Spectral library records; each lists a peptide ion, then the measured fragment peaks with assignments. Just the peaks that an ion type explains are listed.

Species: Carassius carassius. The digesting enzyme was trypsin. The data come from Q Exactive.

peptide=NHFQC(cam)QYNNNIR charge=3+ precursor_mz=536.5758
175.119 10 y1
229.093 4 NN internal
235.083 10 b2-NH3
252.109 27 b2
288.203 6 y2
289.096 7 QC(cam) internal
335.625 2 b5-NH3 2+
381.167 4 b3-H2O
382.152 2 b3-NH3
399.178 25 b3
402.248 9 y3
510.208 9 b4-NH3
516.290 37 y4
527.236 62 b4
613.304 25 y5-NH3
630.332 100 y5
659.275 6 a5
670.239 7 b5-NH3
687.267 33 b5
776.368 19 y6-NH3
793.396 68 y6
798.303 6 b6-NH3
804.366 4 p 2+
815.324 31 b6
904.423 9 y7-NH3
921.454 7 y7
Chance of being right: 99%

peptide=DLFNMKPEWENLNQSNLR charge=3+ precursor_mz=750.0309
159.092 10 immonium W
175.120 11 y1
201.123 76 a2
227.103 6 PE internal
229.118 27 b2
262.118 27 FN internal
402.247 6 y3
413.180 8 PEW internal
489.277 26 y4
490.223 7 b4
617.338 30 y5
714.358 12 y6-NH3
731.380 100 y6
844.465 16 y7
936.946 12 y15 2+
958.515 28 y8
1482.717 18 y12-NH3
1499.726 17 y12
2019.977 52 y16
Chance of being right: 99%

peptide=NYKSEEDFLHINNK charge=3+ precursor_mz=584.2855
217.081 8 SE internal
250.117 69 a2
261.156 7 y2
313.173 9 y5 2+
358.174 8 y3-NH3
369.717 7 y6 2+
375.198 42 y3
488.284 30 y4
546.268 15 y13 3+
578.614 33 p-NH3 3+
625.344 77 y5
728.866 11 y12-NH3 2+
737.364 65 y12 2+
866.357 13 b7
1345.629 100 y11
Chance of being right: 99%

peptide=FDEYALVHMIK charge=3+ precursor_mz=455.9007
235.107 26 a2
263.102 24 b2
382.192 27 HMI internal
391.238 25 y3
528.295 50 y4
627.365 28 y5
740.448 46 y6
811.482 100 y7
Chance of being right: 99%